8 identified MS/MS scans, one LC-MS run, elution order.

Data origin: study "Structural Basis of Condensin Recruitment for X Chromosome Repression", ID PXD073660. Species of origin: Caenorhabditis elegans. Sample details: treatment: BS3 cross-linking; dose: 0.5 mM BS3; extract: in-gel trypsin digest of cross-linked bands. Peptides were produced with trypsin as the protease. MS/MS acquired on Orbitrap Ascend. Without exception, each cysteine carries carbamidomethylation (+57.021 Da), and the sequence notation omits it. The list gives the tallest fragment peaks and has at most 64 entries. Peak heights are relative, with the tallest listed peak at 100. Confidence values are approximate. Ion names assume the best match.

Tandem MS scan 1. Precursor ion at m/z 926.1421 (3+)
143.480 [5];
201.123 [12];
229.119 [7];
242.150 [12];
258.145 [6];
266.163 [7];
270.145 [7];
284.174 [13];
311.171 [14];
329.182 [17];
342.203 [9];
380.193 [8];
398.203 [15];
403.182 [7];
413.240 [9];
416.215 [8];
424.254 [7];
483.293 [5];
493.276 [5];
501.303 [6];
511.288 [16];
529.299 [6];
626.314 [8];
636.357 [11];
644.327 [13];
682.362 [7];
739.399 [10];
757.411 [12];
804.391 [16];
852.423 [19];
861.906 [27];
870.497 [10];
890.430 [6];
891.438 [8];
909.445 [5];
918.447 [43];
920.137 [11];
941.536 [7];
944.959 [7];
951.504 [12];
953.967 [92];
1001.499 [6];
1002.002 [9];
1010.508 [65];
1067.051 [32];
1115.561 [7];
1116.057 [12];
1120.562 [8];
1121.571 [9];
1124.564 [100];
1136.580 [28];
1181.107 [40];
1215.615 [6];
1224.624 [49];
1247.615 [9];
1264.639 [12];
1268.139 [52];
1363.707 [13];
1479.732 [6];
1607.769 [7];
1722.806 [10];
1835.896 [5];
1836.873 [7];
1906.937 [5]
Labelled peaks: {"1124.564": "y20++", "953.967": "y17++", "1010.508": "y18++", "1268.139": "y23++", "1224.624": "y22++", "918.447": "y16++", "1181.107": "y21++", "1067.051": "y19++", "1136.580": "y10+", "861.906": "y15++", "329.182": "b4+", "511.288": "b6-H2O+", "804.391": "y14++", "398.203": "b5-H2O+", "311.171": "b4-H2O+", "284.174": "y2+", "644.327": "b7+", "1363.707": "y12+", "757.411": "b8+", "242.150": "b3+", "201.123": "int. LS", "1264.639": "y11+", "951.504": "y8+", "1116.057": "y20-NH3++", "636.357": "y5+", "920.137": "prec-H2O+++", "739.399": "b8-H2O+", "870.497": "b9+", "1722.806": "y15+", "413.240": "int. DLLA", "1247.615": "y11-NH3+", "1002.002": "y18-NH3++", "342.203": "int. IDL", "416.215": "b5+", "626.314": "b7-H2O+", "944.959": "y17-H2O++", "403.182": "int. SSID", "1607.769": "y14+", "682.362": "y12++", "266.163": "y2-H2O+", "229.119": "int. ID", "1115.561": "y20-H2O++", "941.536": "b10+", "501.303": "a6+", "529.299": "b6+", "1215.615": "y22-H2O++", "258.145": "int. GLS", "1001.499": "y18-H2O++", "1906.937": "y17+", "909.445": "y16-H2O++", "1835.896": "y16+"}
Best candidate: AGLSSIDLLALDEDVQGQVSESHKHK
Estimated probability: 0.99
Close rivals: none in contention
Matched intensity: 90%

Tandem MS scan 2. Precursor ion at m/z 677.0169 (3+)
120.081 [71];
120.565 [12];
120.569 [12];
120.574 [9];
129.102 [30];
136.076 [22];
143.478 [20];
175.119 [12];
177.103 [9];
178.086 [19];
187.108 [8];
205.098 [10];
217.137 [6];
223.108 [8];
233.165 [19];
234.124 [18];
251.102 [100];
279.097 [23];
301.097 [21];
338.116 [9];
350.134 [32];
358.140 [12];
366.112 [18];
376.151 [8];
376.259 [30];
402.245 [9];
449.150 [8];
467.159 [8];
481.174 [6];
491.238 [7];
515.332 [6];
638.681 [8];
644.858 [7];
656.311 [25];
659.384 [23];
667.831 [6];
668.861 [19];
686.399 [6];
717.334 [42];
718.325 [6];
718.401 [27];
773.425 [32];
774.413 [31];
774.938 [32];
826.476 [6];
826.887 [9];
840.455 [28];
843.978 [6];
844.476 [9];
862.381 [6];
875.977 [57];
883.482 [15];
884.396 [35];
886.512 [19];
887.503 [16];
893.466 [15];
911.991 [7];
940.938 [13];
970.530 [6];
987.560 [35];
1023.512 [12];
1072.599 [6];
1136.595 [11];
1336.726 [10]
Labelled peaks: {"251.102": "a2+", "875.977": "y16++", "350.134": "b3+", "774.938": "y14++", "129.102": "y1-H2O+", "840.455": "y15++", "718.401": "y13++", "279.097": "b2+", "136.076": "Imm-Y", "668.861": "y12++", "1023.512": "y9+", "1136.595": "y10+", "1336.726": "y12+", "844.476": "y16-CH4SO++ M+1", "481.174": "b4+", "1072.599": "y10-CH4SO+", "686.399": "y13-CH4SO++", "843.978": "y16-CH4SO++"}
Best candidate: DYAMIVSLLM[Oxidation]NEVTSAKK
Estimated probability: 0.90
Close rivals: none in contention
Matched intensity: 37%

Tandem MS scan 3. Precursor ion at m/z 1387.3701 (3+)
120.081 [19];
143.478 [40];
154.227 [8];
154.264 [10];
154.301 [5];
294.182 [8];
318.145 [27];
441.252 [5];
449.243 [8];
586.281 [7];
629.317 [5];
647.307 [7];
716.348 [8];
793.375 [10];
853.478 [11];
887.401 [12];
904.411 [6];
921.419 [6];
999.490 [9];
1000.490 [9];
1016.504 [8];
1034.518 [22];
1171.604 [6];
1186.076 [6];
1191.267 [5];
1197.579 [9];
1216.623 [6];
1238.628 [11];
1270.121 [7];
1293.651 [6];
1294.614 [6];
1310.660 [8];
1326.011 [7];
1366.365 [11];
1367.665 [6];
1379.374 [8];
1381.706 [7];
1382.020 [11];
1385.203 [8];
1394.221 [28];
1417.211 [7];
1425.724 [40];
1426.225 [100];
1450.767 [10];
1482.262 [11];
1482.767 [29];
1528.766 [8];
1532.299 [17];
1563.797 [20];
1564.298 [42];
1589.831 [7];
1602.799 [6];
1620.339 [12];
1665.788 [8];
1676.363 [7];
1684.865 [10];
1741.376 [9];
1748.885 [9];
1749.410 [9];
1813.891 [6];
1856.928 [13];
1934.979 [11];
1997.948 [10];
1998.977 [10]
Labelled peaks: {"1426.225": "y26++ M+1", "1564.298": "y28++ M+1", "1425.724": "y26++", "1482.767": "y27++ M+1", "318.145": "b3-H2O+", "1034.518": "b9+", "1563.797": "y28++", "120.081": "Imm-F", "887.401": "y8+", "1620.339": "y29++", "1482.262": "y27++", "1998.977": "b36-NH3++", "1997.948": "y18+", "793.375": "b7+", "1000.490": "y9+", "1197.579": "b10+", "999.490": "y18++", "716.348": "y6+", "294.182": "y2+", "1016.504": "b9-H2O+", "449.243": "b4+", "1310.660": "b11+", "1270.121": "y23++", "1417.211": "y26-NH3++", "647.307": "b6-H2O+", "1381.706": "prec-NH3+++", "921.419": "b8+", "904.411": "b8-NH3+", "1293.651": "b11-NH3+", "629.317": "y5+", "441.252": "y3+"}
Best candidate: STFLSEQQLYLPTLGIENKPHVAFEM[Oxidation]GLLGNSGMFFK
Estimated probability: 0.90
Close rivals: none in contention
Matched intensity: 60%

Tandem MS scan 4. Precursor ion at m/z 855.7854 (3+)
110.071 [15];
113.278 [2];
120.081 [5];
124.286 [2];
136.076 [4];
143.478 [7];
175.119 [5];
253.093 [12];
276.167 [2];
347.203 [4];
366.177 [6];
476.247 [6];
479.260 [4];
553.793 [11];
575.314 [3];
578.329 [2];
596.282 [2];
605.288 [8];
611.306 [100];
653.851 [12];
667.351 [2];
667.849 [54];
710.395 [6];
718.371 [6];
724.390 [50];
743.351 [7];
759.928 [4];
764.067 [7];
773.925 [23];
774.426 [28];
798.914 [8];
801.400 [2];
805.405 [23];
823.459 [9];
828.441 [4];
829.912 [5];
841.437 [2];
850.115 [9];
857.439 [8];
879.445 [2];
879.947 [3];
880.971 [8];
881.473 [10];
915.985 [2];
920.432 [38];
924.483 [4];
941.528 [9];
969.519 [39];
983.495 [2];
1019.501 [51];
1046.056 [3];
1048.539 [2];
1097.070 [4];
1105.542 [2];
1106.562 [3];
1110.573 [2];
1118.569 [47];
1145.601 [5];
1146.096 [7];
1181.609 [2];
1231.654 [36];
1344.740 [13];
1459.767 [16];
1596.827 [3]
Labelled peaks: {"611.306": "b9++", "667.849": "b10++", "1019.501": "y9+", "724.390": "b11++", "1118.569": "y10+", "969.519": "b7+", "920.432": "y8+", "1231.654": "y11+", "774.426": "b12++ M+1", "805.405": "y7+", "773.925": "b12++", "1459.767": "y13+", "110.071": "Imm-H", "1344.740": "y12+", "253.093": "int. HD", "553.793": "b8++", "881.473": "b14++ M+1", "941.528": "a7+", "823.459": "b13++", "850.115": "prec-NH3+++", "605.288": "y5+", "798.914": "y14++", "880.971": "b14++", "1146.096": "b19++ M+1", "743.351": "b5+", "718.371": "y6+", "476.247": "y4+", "366.177": "int. IHD", "175.119": "y1+", "120.081": "Imm-F", "1145.601": "b19++", "347.203": "y3+", "479.260": "int. LIHD", "136.076": "Imm-Y", "924.483": "b15++", "1596.827": "y14+", "276.167": "y2+", "596.282": "b4+"}
Best candidate: REFYFLIHDILVVDSLEEATR
Estimated probability: 0.99
Close rivals: none in contention
Matched intensity: 88%

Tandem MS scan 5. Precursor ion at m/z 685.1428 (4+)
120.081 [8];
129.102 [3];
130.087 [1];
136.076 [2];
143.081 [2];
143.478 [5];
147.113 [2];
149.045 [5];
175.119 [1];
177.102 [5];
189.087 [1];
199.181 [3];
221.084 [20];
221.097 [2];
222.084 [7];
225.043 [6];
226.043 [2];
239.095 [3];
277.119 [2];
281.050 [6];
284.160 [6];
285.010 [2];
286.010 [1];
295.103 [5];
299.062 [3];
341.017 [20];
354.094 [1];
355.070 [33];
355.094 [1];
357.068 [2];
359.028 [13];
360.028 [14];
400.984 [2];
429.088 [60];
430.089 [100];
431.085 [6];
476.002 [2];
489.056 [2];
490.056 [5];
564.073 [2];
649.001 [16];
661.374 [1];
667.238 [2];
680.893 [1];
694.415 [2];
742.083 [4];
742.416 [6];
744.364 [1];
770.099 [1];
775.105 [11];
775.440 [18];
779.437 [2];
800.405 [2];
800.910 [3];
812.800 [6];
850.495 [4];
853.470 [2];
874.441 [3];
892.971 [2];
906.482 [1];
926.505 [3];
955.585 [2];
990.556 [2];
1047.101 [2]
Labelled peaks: {"775.440": "y19+++ M+1", "775.105": "y19+++", "120.081": "Imm-F", "742.416": "y18+++ M+1", "812.800": "y20+++", "284.160": "b3-H2O+", "850.495": "y21+++", "742.083": "y18+++", "129.102": "y1-H2O+", "926.505": "y15++", "990.556": "y16++", "955.585": "y8+", "147.113": "y1+", "1047.101": "y17++", "779.437": "y13++", "680.893": "prec-NH3++++", "189.087": "b2+", "130.087": "y1-NH3+"}
Best candidate: STIIVMLKFFCSINKNNQLLLIK
Estimated probability: 0.90
Close rivals: none in contention
Matched intensity: 18%

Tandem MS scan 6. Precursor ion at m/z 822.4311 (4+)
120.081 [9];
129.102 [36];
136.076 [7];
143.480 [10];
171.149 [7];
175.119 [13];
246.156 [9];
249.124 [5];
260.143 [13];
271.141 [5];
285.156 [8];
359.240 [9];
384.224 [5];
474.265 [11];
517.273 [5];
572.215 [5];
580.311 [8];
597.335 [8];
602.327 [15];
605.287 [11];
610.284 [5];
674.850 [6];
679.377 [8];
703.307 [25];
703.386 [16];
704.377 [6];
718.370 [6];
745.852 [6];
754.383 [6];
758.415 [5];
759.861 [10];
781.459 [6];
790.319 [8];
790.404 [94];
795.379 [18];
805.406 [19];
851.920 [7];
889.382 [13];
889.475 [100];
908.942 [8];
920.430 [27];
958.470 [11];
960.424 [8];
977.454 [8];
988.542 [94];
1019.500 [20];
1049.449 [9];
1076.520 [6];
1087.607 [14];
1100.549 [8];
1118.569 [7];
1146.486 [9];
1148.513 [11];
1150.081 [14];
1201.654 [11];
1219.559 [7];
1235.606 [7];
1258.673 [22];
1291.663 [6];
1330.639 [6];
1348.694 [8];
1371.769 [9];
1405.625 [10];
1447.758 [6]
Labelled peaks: {"889.475": "y8+", "988.542": "y9+", "790.404": "y7+", "1258.673": "y12+", "795.379": "b15++", "602.327": "y5+", "1087.607": "y10+", "1150.081": "b23++", "260.143": "b2+", "175.119": "y1+", "474.265": "y4+", "1148.513": "b10+", "1201.654": "y11+", "958.470": "b19++", "1405.625": "b13+", "759.861": "b14++", "246.156": "y2+", "120.081": "Imm-F", "1049.449": "b9+", "1371.769": "y13+", "359.240": "y3+", "908.942": "b18++", "1100.549": "b22++", "285.156": "int. LGN", "1219.559": "b11+", "851.920": "b16++", "610.284": "b11++", "572.215": "int. PGCEQ", "271.141": "int. GNV", "384.224": "int. VLGN"}
Best candidate: MKPGCEQFAVAADIALGGVLGNVVVSTQDIAR
Estimated probability: 0.99
Close rivals: none in contention
Matched intensity: 62%

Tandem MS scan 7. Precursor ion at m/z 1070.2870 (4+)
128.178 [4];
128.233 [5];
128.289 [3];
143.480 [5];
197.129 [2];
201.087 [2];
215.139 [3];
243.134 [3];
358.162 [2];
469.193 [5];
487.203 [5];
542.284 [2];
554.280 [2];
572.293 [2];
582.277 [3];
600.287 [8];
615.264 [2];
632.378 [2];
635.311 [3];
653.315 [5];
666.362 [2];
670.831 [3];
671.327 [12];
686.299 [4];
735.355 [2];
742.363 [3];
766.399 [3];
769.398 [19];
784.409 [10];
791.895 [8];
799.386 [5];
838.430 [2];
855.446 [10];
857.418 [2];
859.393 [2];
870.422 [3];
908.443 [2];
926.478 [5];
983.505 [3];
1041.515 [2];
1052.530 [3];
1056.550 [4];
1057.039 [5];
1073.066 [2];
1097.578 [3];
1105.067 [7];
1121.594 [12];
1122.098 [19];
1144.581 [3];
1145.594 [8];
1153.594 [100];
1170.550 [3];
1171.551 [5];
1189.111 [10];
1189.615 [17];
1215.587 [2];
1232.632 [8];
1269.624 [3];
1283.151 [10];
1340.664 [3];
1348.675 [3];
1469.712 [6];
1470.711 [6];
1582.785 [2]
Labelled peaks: {"1153.594": "y21++", "769.398": "y21+++", "1122.098": "y21-CH4SO++ M+1", "1189.615": "y22++ M+1", "671.327": "b6+", "1121.594": "y21-CH4SO++", "1189.111": "y22++", "784.409": "b7+", "1283.151": "y24++", "855.446": "b8+", "1232.632": "y23++", "600.287": "b5+", "1105.067": "y20++", "1470.711": "b14+ M+1", "1469.712": "b14+", "469.193": "b4-H2O+", "926.478": "b9+", "653.315": "b6-H2O+", "487.203": "b4+", "1056.550": "y19++", "1348.675": "y25++", "1340.664": "b13+", "582.277": "b5-H2O+", "1170.550": "b11+", "1144.581": "y21-H2O++", "1269.624": "b12+", "215.139": "a2+", "766.399": "b7-H2O+", "243.134": "b2+", "1073.066": "y20-CH4SO++", "358.162": "int. LED", "572.293": "a5+", "632.378": "int. PPPQLV", "1582.785": "b15+", "1041.515": "b10+", "201.087": "int. AE"}
Best candidate: ELEDIALAADEVAELMTSAPPPQLVGPSAEM[Oxidation]REEIQNIGK
Estimated probability: 0.90
Close rivals: none in contention
Matched intensity: 77%

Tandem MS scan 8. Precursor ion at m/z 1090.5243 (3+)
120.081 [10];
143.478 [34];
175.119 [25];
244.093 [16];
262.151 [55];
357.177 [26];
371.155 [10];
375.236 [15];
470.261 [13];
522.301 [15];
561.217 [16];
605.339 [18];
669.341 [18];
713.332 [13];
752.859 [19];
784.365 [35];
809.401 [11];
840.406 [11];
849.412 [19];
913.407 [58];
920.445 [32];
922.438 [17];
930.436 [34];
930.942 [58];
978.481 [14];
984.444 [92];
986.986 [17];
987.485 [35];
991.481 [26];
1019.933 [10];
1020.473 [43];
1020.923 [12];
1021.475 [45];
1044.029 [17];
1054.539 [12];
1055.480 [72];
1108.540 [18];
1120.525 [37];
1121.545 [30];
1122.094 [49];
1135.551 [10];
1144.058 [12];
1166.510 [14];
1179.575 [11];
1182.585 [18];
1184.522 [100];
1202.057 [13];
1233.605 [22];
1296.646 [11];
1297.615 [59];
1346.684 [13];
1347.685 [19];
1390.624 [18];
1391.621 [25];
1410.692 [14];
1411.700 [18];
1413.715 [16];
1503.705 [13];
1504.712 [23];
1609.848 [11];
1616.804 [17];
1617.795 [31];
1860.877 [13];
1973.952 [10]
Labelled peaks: {"1184.522": "y10+", "984.444": "y8+", "1055.480": "y9+", "1297.615": "y11+", "930.942": "b16++ M+1", "913.407": "y7+", "262.151": "y2+", "1021.475": "b8+ M+1", "1020.473": "b8+", "1120.525": "y10-CH4SO+", "784.365": "y6+", "987.485": "b17++ M+1", "930.436": "b16++", "920.445": "y8-CH4SO+", "1617.795": "b14+ M+1", "357.177": "int. LNE", "991.481": "y9-CH4SO+", "1391.621": "b12+ M+1", "175.119": "y1+", "1504.712": "b26++", "1233.605": "y11-CH4SO+", "849.412": "y7-CH4SO+", "1411.700": "y12+ M+1", "605.339": "y5-CH4SO+", "1390.624": "b12+", "669.341": "y5+", "986.986": "b17++", "1616.804": "b14+", "244.093": "int. NE", "561.217": "b5-H2O+", "522.301": "y4+", "375.236": "y3+", "1410.692": "y12+", "1166.510": "y10-H2O+", "470.261": "int. ILNE", "1503.705": "b13+", "1296.646": "y22++", "120.081": "Imm-F", "371.155": "int. PSAD"}
Best candidate: SMCSLVWRPSADILNELIEAAEDM[Oxidation]FISR
Estimated probability: 0.99
Close rivals: none in contention
Matched intensity: 74%